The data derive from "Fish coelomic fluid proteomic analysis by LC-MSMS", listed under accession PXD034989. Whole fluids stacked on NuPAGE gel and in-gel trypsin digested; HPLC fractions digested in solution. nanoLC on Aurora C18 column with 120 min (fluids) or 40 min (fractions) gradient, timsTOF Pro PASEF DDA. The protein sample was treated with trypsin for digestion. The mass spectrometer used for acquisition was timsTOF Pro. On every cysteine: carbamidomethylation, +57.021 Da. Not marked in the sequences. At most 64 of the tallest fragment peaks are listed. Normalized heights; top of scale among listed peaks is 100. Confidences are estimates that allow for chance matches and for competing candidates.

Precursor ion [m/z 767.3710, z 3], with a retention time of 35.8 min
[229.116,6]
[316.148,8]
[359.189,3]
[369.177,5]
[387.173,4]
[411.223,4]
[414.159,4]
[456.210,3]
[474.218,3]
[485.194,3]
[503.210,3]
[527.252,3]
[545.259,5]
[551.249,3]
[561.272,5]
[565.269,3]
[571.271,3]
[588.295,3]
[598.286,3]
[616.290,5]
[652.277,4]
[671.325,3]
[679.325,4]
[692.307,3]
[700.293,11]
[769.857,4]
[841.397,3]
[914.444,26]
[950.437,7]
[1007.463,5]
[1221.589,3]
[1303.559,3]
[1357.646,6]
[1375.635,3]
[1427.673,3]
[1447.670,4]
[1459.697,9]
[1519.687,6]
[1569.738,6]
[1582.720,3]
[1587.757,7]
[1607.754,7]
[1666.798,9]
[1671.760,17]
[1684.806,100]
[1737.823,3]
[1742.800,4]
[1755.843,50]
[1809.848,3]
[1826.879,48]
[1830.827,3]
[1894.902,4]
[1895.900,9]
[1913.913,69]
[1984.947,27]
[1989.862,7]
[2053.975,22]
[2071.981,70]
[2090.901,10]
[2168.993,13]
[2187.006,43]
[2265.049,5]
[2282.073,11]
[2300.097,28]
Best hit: LDSASAAPQTHTLGHICETYK, very strong
Modified residues: only the fixed ones
Molecular formula: C98H154N28O34S
Calculated mass: 2299.0903 Da
Mass error: +0.4 ppm
Matched intensity: 78%
Precursor neutral mass: 2299.091 Da
Order taken from the database: T10-H11, T12-L13, H15-I16, C17-E18, T19-K21
Annotated peaks:
- y3, 411.223
- y5, 700.293
- y7, 950.437
- y8, 1007.463
- y10, 1221.589
- y12, 1459.697
- y13, 1587.757
- y14, 1684.806
- y15, 1755.843
- y16, 1826.879
- y17, 1913.913
- y18, 1984.947
- y19, 2071.981
- y20, 2187.006
- b2, 229.116
- b3, 316.148
- b5, 474.218
- b6, 545.259
- b7, 616.290
- b9, 841.397
- y13-H2O, 1569.738
- y14-H2O, 1666.798
- y15-H2O, 1737.823
- y16-NH3, 1809.848
- y17-H2O, 1895.900
- y19-H2O, 2053.975
- y20-H2O, 2168.993
- b4-H2O, 369.177
- b5-H2O, 456.210
- b7-H2O, 598.286
- a7, 588.295
- precursor, 2300.097
- internal-PQTHT, 565.269